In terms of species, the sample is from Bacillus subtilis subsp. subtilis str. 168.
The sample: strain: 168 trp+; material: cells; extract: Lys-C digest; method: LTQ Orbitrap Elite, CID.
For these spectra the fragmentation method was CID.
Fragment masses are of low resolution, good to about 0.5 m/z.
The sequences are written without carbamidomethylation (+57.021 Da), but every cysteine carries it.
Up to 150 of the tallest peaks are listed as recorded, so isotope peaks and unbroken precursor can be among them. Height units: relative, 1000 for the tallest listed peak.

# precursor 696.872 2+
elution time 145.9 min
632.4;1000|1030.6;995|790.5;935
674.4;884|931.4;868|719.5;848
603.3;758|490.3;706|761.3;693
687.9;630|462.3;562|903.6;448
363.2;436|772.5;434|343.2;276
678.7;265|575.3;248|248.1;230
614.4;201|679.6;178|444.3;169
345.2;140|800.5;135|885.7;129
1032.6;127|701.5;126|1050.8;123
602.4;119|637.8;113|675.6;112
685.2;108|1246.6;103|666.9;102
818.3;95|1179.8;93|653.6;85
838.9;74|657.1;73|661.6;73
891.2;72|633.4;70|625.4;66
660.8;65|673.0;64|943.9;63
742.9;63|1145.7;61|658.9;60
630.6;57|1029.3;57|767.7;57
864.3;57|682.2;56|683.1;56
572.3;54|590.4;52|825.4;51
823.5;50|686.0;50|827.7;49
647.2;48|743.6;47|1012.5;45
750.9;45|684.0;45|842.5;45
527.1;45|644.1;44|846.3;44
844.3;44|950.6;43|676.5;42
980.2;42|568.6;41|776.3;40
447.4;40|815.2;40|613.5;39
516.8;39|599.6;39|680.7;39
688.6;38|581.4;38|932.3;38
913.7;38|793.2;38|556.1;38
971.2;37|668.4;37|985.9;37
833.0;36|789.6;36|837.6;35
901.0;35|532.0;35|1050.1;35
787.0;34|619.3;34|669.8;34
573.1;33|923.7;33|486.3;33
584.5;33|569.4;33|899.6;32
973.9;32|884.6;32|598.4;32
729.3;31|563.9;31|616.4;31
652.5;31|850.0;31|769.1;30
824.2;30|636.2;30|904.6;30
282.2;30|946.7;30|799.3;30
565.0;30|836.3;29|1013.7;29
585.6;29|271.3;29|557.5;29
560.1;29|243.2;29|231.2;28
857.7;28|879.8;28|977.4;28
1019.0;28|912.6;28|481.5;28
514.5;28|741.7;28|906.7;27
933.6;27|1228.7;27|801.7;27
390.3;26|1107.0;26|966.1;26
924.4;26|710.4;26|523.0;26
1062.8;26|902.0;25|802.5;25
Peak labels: [(248.1, "y2 +TK"), (363.2, "y3 +D"), (462.3, "y4 +V"), (575.3, "y5 +I"), (632.4, "y6 +G"), (719.5, "y7 +S"), (790.5, "y8 +A"), (903.6, "y9 +L"), (1050.8, "y10 +F"), (1179.8, "y11 +E"), (343.2, "b3 +[Carbamyl]-GIE"), (490.3, "b4 +F"), (603.3, "b5 +L"), (674.4, "b6 +A"), (761.3, "b7 +S"), (931.4, "b9 +GI"), (1030.6, "b10 +V"), (1145.7, "b11 +D"), (1246.6, "b12 +T"), (231.2, "y2-NH3"), (345.2, "y3-H2O"), (444.3, "y4-H2O"), (614.4, "y6-H2O"), (1032.6, "y10-H2O"), (800.5, "b8-H2O"), (687.9, "precursor-H2O 2+"), (633.4, "y6 isotope"), (904.6, "y9 isotope"), (932.3, "b9 isotope")]
Best candidate: [Carbamyl]-GIEFLASGIVDTK (90%)
Cleavages seen: 11 of 12
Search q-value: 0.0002
From protein: Sorbitol dehydrogenase (gutB, Q06004)
Taxon: Bacillus subtilis
Observed mass: 1391.729 Da
Residues the ladder does not order: G1-I2